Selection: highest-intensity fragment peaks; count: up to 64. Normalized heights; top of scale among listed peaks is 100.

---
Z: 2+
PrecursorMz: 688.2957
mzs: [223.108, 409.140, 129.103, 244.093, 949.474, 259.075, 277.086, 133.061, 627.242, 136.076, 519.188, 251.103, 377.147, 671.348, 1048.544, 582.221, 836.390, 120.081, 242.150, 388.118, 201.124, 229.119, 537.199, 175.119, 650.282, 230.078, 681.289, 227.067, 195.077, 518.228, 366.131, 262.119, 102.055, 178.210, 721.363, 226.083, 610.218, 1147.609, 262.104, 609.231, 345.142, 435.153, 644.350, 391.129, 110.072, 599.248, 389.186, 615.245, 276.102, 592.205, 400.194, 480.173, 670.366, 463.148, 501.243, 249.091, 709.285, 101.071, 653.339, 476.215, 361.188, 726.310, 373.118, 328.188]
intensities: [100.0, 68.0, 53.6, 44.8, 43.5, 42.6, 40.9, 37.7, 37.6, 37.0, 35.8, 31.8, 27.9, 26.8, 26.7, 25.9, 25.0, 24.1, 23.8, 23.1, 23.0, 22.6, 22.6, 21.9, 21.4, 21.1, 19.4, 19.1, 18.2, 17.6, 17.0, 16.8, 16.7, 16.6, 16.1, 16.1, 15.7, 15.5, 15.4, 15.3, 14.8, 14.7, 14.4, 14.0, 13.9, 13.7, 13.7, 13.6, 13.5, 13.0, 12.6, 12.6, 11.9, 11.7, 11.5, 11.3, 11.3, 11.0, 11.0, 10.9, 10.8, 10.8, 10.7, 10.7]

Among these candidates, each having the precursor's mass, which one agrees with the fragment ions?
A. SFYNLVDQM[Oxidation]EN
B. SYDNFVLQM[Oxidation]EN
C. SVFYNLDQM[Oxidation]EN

B, i.e. SYDNFVLQM[Oxidation]EN. The counts of b and y ions that match are 4 for A, 10 for B and 4 for C.

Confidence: 0.99
Fragment assignments: 223.108: a2; 409.140: y3; 244.093: y2-H2O; 259.075: int M[Oxidation]E-H2O; 277.086: int M[Oxidation]E; 133.061: y1; 627.242: b5; 136.076: imm Y; 519.188: y4-H2O; 251.103: b2; 377.147: int DNF; 120.081: imm F; 242.150: int LQ; 537.199: y4; 650.282: y5; 230.078: int DN; 518.228: int LQM[Oxidation]E; 366.131: b3; 262.119: int NF; 102.055: imm E; 610.218: b5-NH3; 262.104: y2; 609.231: b5-H2O; 345.142: y3-CH4SO; 391.129: y3-H2O; 599.248: a5; 389.186: int LQM[Oxidation]; 276.102: int QM[Oxidation]; 480.173: b4; 463.148: b4-NH3; 249.091: int M[Oxidation]E-CO; 709.285: b6-NH3; 101.071: imm Q; 476.215: int DNFV; 361.188: int NFV; 726.310: b6